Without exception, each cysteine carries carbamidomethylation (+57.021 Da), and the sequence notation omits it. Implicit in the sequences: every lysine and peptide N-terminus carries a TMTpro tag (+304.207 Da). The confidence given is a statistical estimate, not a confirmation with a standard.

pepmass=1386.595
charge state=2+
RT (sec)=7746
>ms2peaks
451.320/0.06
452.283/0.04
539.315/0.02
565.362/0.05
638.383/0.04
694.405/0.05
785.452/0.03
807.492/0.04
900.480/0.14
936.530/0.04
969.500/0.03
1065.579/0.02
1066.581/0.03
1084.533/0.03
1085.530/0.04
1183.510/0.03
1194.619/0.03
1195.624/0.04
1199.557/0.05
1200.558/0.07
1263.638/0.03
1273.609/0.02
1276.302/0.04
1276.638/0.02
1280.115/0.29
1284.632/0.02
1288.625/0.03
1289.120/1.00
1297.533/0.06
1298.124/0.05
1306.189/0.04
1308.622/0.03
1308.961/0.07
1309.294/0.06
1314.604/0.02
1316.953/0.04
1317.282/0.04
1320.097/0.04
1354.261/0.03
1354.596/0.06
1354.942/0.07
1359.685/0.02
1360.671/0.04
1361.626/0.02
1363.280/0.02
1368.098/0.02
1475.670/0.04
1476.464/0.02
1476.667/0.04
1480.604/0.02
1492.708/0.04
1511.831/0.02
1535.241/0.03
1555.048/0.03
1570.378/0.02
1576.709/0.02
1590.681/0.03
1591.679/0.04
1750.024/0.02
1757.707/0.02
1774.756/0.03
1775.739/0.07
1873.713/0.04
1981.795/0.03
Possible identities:
- FSVFDS[Phospho]DDNS[Phospho]EEEIENK [0.99]
Bond coverage: 15 of 16
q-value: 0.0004
Neutral mass: 2771.175 Da
Order not fixed by the main ion series: S6-D7
Peak labels: y1 451.320 | b1 452.283 | b2 539.315 | y2 565.362 | b3 638.383 | y3 694.405 | b4 785.452 | y4 807.492 | b5 900.480 | y5 936.530 | b6-H3PO4 969.500 | y6 1065.579 | y6 13C 1066.581 | b7-H3PO4 1084.533 | y7 1194.619 | y7 13C 1195.624 | b8-H3PO4 1199.557 | b8-H3PO4 13C 1200.558 | y8-H3PO4 1263.638 | b8 1297.533 | y8 1361.626 | y9 1475.670 | y9 13C 1476.667 | b10-H3PO4 1480.604 | y10-H3PO4 1492.708 | y10 1590.681 | y10 13C 1591.679

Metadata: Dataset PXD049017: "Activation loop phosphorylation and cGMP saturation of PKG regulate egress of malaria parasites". The sample was taken from Plasmodium falciparum 3D7. Sample details: strain: 3D7; material: schizonts; treatment: compound 2 for 2 h then washout for 15 min; extract: phosphopeptides (SMOAC TiO2 and Fe-NTA), high pH reversed-phase fraction; tmt mix: PKG-GFP control, pkg T695A and pkg T695E lines (rapamycin treated), 3 biological x 2 technical replicates; fraction: 4. Protein digestion was performed with trypsin. Acquisition: CID on Orbitrap Eclipse.